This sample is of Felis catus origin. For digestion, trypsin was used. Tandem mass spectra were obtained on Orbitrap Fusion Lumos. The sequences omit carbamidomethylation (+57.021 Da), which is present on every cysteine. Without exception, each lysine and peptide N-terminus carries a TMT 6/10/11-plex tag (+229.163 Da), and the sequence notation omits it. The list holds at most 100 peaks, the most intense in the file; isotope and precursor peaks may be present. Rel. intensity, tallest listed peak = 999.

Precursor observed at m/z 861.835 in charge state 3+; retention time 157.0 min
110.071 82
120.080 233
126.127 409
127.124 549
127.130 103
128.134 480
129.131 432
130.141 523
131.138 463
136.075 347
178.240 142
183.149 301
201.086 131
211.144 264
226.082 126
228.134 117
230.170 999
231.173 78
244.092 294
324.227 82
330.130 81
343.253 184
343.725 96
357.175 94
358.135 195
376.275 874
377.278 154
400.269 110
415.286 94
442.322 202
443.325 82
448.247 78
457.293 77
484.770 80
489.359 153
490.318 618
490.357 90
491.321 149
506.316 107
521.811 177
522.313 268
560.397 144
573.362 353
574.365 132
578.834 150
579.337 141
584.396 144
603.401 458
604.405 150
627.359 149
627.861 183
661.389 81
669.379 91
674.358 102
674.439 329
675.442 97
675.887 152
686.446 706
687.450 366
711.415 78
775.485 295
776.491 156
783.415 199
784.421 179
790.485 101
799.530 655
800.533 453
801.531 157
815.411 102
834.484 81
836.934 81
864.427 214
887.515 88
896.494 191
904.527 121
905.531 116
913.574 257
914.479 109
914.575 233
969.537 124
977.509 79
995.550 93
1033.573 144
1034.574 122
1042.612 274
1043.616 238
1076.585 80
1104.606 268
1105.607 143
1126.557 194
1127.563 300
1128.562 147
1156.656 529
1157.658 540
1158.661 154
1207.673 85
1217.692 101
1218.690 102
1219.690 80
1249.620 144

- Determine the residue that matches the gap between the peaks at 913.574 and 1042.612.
  The match is glutamate (E): gap 129.038, residue mass 129.043.

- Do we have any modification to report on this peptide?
  No, none to report.

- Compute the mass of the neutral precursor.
  With 1.00728 as the proton mass, (m/z − 1.00728) × 3 = 2582.483 Da.

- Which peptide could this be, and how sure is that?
  IVMLINENPLLAEETALNK
Confidence: near certain, 99%
Other candidates: none

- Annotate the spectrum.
  126.127 = reporter ion, 127.124 = reporter ion, 127.130 = reporter ion, 128.134 = reporter ion, 129.131 = reporter ion, 130.141 = reporter ion, 131.138 = reporter ion, 230.170 = tag ion, 231.173 = tag ion iso1, 324.227 = internal-PLL, 330.130 = internal-AEE, 343.253 = b1, 357.175 = internal-INE, 358.135 = internal-NEN, 376.275 = y1, 377.278 = y1 iso1, 442.322 = b2, 443.325 = b2 iso1, 490.318 = y2, 491.321 = y2 iso1, 573.362 = b3, 574.365 = b3 iso1, 603.401 = y3, 604.405 = y3 iso1, 674.439 = y4, 675.442 = y4 iso1, 686.446 = b4, 687.450 = b4 iso1, 775.485 = y5, 776.491 = y5 iso1, 799.530 = b5, 800.533 = b5 iso1, 801.531 = b5 iso2, 904.527 = y6, 905.531 = y6 iso1, 913.574 = b6, 914.575 = b6 iso1, 1033.573 = y7, 1034.574 = y7 iso1, 1042.612 = b7, 1043.616 = b7 iso1, 1104.606 = y8, 1105.607 = y8 iso1, 1156.656 = b8, 1157.658 = b8 iso1, 1158.661 = b8 iso2, 1217.692 = y9, 1218.690 = y9 iso1, 1219.690 = y9 iso2

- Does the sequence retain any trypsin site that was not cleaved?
  No missed cleavages.

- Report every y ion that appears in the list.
  y1, y2, y3, y4, y5, y6, y7, y8 and y9.

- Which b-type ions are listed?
  b1, b2, b3, b4, b5, b6, b7 and b8.

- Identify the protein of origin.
  MYND-type domain-containing protein (ANKMY2, A0ABI7W090), residues 234 to 252.